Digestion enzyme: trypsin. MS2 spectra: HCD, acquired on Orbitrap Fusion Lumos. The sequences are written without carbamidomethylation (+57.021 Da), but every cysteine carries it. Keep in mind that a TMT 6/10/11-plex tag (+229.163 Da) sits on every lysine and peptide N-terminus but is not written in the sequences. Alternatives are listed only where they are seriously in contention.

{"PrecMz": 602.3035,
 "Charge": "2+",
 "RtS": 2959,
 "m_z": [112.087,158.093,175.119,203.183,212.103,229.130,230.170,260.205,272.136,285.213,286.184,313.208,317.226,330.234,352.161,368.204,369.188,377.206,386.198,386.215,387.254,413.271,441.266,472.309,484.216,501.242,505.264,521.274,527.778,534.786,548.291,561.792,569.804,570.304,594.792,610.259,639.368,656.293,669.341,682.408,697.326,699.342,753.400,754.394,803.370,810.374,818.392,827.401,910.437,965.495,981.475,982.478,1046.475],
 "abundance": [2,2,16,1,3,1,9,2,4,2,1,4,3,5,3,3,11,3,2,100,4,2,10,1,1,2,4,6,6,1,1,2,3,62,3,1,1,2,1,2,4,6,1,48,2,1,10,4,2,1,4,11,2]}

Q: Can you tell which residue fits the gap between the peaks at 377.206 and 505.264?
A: They sit 128.058 apart, and that matches glutamine (Q) (residue mass 128.059).

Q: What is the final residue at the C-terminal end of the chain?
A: Arginine, i.e. R.

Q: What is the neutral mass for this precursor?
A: The calculation (m/z − 1.00728) × 2 returns 1202.592 Da.

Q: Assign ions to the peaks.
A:
| m/z | ion |
|---|---|
| 112.087 | immonium R-NH3 |
| 158.093 | y1-NH3 |
| 175.119 | y1 |
| 212.103 | PN internal |
| 230.170 | cleaved tag |
| 272.136 | y2-NH3 |
| 368.204 | y3-H2O |
| 369.188 | y3-NH3 |
| 377.206 | b1 |
| 386.215 | y3 |
| 441.266 | b2-CH4SO |
| 484.216 | y4-NH3 |
| 501.242 | y4 |
| 505.264 | b2 |
| 570.304 | precursor-CH4SO^2+ |
| 639.368 | b4-CH4SO |
| 699.342 | y6 |
| 754.394 | b5-CH4SO |
| 810.374 | y7-NH3 |
| 818.392 | b5 |
| 827.401 | y7 |
| 965.495 | b7-CH4SO |

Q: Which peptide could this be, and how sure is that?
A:
1. M[Oxidation]QPTDPNR | 99%

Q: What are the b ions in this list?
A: b1, b2 and b5.

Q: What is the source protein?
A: Chaperone protein ClpB 2 (clpB2, O34209), residues 1 to 8.